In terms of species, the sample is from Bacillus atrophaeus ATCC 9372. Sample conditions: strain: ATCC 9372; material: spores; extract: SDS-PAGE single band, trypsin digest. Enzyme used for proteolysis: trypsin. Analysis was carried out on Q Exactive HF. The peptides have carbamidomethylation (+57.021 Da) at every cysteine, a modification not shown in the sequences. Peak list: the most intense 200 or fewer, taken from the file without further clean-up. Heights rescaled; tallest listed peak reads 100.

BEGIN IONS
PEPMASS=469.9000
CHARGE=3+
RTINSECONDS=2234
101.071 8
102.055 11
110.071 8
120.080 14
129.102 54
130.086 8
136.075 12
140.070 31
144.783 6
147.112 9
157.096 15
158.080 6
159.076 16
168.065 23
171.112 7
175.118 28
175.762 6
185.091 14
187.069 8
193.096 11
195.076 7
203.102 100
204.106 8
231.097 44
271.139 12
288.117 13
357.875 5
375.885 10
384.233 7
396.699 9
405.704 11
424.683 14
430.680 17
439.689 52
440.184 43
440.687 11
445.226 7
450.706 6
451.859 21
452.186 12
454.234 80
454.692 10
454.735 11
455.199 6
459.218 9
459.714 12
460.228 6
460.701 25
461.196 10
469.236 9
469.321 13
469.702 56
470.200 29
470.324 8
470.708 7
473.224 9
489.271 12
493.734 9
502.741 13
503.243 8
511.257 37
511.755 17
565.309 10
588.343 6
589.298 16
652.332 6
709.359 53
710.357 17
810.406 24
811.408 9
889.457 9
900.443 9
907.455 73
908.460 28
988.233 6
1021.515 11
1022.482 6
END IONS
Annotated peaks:
* 175.118 = y(1) +R
* 565.309 = y(4) +FKD
* 652.332 = y(5) +S
* 709.359 = y(6) +G
* 810.406 = y(7) +T
* 405.704 = y(7)++
* 907.455 = y(8) +P
* 454.234 = y(8)++
* 1021.515 = y(9) +N
* 511.257 = y(9)++
* 589.298 = y(11)++ +GV
* 231.097 = b(2) +TE
* 288.117 = b(3) +G
* 396.699 = y(7)-H2O++
* 889.457 = y(8)-H2O
* 445.226 = y(8)-H2O++
* 502.741 = y(9)-NH3++
* 203.102 = a(2)
* 129.102 = int GV-CO
* 157.096 = int GV
* 159.076 = int TG
* 187.069 = int EG
* 271.139 = int GVN
* 102.055 = imm. E
* 120.080 = imm. F
* 204.106 = a(2) iso1
* 454.735 = y(8)++ iso1
* 503.243 = y(9)-NH3++ iso1
* 511.755 = y(9)++ iso1
* 710.357 = y(6) iso1
* 811.408 = y(7) iso1
* 908.460 = y(8) iso1
Proposed peptide: TEGVNPTGSFKDR (99%)
Molecular formula: C59H94N18O22
Precursor mass error: -0.6 ppm
Intensity explained: 56%
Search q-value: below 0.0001
Source protein: Threonine synthase (BATR1942_13950, A0ABN3ZDR2)
Position in protein: 49-61
Protein's organism: Bacillus atrophaeus
Measured neutral mass: 1406.678 Da
Residues whose order the peaks leave open: T1-E2, F10-D12